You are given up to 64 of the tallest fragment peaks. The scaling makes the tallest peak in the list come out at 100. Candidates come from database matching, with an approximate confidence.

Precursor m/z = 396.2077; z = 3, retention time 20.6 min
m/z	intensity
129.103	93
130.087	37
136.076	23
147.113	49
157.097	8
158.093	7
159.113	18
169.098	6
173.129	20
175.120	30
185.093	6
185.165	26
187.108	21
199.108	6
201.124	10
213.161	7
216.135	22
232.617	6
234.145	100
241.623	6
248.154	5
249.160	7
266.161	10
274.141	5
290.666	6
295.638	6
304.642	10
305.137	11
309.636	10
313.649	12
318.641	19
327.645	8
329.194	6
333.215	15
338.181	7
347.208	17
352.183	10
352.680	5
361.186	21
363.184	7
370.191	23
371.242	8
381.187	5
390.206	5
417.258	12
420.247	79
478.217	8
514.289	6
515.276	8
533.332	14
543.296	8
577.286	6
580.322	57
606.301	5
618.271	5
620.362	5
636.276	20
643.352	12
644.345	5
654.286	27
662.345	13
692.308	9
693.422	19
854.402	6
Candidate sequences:
1. HKDEGSISVSK	0.99
Precursor mass error: +1.9 ppm | Backbone bonds with an ion: 8 of 10 | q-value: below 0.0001 | Measured neutral mass: 1185.601 Da
Marked peaks:
- y1-H2O, 129.103
- y1-NH3, 130.087
- y1, 147.113
- internal SV-CO, 159.113
- internal SV-H2O, 169.098
- internal SI-CO, 173.129
- internal SV, 187.108
- internal SI, 201.124
- y2-H2O, 216.135
- y2, 234.145
- b2-H2O, 248.154
- b2, 266.161
- internal SVS, 274.141
- b6-H2O 2+, 318.641
- b6 2+, 327.645
- y3, 333.215
- b3-H2O, 363.184
- b3, 381.187
- p-H2O 3+, 390.206
- y4, 420.247
- y5, 533.332
- y6, 620.362
- b6-H2O, 636.276
- b6, 654.286
- b8, 854.402

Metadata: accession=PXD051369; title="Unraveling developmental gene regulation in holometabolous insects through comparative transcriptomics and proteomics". Species: Bombyx mori. Proteolysis: trypsin. Spectra were recorded on Orbitrap Exploris 480 using HCD fragmentation.